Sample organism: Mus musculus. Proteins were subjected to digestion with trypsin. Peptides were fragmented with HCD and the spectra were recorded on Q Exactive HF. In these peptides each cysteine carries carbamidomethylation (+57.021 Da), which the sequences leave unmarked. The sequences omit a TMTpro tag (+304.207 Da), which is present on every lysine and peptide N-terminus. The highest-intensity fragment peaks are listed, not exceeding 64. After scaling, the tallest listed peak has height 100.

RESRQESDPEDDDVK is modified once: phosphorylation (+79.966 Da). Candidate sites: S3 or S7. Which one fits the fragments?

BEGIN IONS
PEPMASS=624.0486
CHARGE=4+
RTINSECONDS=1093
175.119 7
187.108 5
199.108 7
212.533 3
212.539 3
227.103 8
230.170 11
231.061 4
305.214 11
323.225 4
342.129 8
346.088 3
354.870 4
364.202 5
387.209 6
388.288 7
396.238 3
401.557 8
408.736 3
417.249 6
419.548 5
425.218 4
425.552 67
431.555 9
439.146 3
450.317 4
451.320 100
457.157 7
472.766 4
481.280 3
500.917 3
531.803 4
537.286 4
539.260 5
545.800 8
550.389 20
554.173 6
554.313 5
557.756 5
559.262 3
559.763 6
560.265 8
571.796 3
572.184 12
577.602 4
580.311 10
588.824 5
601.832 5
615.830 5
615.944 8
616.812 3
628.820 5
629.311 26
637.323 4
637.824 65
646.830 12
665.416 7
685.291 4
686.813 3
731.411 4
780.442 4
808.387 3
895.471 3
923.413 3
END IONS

The site is S7: RESRQES[Phospho]DPEDDDVK. b6^3 at 364.202, b4^2 at 417.249 and b6^2 at 545.800: consistent with S7, not with S3.

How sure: almost certain
Fragment assignments: y1 = 451.320, b8-H3PO4^2 = 637.824, y2 = 550.389, internal-PEDDD = 572.184, cleaved tag = 305.214, b7-H3PO4^2 = 580.311, internal-PE = 227.103, internal-DPE = 342.129, b6^2 = 545.800, internal-PE-CO = 199.108, y3 = 665.416, internal-DPED = 457.157, b4^2 = 417.249, b6^3 = 364.202, b5-NH3^2 = 472.766, b6-NH3^2 = 537.286, y4 = 780.442, internal-DD = 231.061, b8^2 = 686.813, b13-H3PO4^2 = 923.413, y5 = 895.471, b5^2 = 481.280, b11-H3PO4^2 = 808.387, b4-NH3^2 = 408.736, internal-DDD = 346.088